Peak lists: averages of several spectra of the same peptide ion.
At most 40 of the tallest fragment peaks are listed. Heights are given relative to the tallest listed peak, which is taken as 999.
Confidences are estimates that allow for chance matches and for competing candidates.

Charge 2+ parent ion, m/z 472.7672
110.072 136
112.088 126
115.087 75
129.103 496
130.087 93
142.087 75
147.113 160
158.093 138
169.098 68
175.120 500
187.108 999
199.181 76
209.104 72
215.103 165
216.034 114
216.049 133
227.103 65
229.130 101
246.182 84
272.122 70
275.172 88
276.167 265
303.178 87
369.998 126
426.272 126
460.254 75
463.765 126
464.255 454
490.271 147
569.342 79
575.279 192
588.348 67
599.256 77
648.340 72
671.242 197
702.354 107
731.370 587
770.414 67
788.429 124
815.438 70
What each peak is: 112.09 Imm-R-NH3, 158.09 y1-NH3+, 175.12 y1+, 229.13 y5-H2O++, 276.17 b5-H2O++, 463.77 parent-H2O++, 464.26 parent-NH3++, 569.34 b5+, 588.35 y6+, 770.41 b8+, 788.43 y8+
Peptide call: RAELVSGGR, 0.99
Monoisotopic mass: 943.5199 Da; Matched intensity: 30%; Cleavages seen: 4 of 8; Protein's organism: Escherichia coli

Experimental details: The biological material was derived from Escherichia coli. Dissociation method: HCD.